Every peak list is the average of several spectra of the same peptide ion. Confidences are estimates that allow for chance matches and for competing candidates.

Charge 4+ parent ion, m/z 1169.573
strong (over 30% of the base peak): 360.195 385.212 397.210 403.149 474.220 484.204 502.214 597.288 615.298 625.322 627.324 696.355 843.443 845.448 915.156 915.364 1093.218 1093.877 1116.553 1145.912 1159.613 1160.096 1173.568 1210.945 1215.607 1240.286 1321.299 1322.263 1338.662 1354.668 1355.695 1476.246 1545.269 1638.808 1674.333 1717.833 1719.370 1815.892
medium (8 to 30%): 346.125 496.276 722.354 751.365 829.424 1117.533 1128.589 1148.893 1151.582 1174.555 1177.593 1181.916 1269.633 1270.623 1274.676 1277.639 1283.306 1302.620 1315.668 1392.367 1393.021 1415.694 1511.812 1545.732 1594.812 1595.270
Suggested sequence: TEDGVLVDESPVSAPLDYLHGHGSLISGLETALEGHEVGDKFDVA (strong)
Chemical formula: C205H316N52O73
Calculated mass: 4674.2613 Da
Bonds covered: 19 of 44
Taxon: Escherichia coli
Marked peaks:
ion	m/z
b3	346.125
internal-DGVL	385.212
internal-APLD	397.210
b4	403.149
a5	474.220
b5-H2O	484.204
b5	502.214
b6-H2O	597.288
b6	615.298
y20(3+)	696.355
y7	751.365
b8	829.424
y10	1116.553
y11	1173.568
y11 iso1	1174.555
y35(3+)	1210.945
y25(2+)	1269.633
y12	1302.620
y38(3+)	1321.299
y13	1415.694
y28(2+)	1476.246
b31(2+)	1595.270
y31(2+)	1638.808
y32(2+)	1674.333
y33(2+)	1717.833
y35(2+)	1815.892

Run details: The sample analysed here came from Escherichia coli. Ion dissociation was performed by HCD.